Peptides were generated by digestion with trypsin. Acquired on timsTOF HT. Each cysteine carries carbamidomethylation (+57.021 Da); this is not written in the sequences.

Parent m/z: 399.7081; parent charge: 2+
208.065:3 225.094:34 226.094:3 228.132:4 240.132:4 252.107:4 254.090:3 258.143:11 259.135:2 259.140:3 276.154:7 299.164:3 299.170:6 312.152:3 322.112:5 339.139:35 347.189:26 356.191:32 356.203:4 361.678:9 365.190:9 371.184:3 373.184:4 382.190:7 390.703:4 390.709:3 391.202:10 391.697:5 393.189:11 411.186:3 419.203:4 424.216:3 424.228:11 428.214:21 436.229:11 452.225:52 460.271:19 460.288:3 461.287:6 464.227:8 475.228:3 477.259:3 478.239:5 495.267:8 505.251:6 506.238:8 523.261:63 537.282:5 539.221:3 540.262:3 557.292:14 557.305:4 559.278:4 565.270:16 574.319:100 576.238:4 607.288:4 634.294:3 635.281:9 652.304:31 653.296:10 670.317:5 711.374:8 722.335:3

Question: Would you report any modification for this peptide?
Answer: No reportable modification.

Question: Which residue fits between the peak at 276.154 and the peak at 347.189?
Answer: The peaks are 71.035 apart, matching alanine (A) with residue mass 71.037.

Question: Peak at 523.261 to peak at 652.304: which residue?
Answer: The gap amounts to 129.043; the matching residue is glutamate (E) at residue mass 129.043.

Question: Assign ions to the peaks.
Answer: y2 +EK (276.154), y3 +A (347.189), y4 +L (460.271), y5 +N (574.319), y6 +H (711.374), y6²⁺ (356.191), b2 +SH (225.094), b3 +N (339.139), b4 +L (452.225), b5 +A (523.261), b6 +E (652.304), y2-H2O (258.143), y5-NH3 (557.292), b3-NH3 (322.112), b5-H2O (505.251), b5-NH3 (506.238), b6-H2O (634.294), b6-NH3 (635.281), a4 (424.228), a5 (495.267), prec-H2O²⁺ (390.703), internal-NL (228.132), internal-HN (252.107), internal-NLA (299.170), internal-HNL (365.190), internal-NLAE (428.214), internal-HNLA (436.229)

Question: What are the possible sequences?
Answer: SHNLAEK, probability 99%

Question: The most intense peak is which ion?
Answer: m/z 574.319 represents y5, namely the last 5 residues (NLAEK), charge 1+.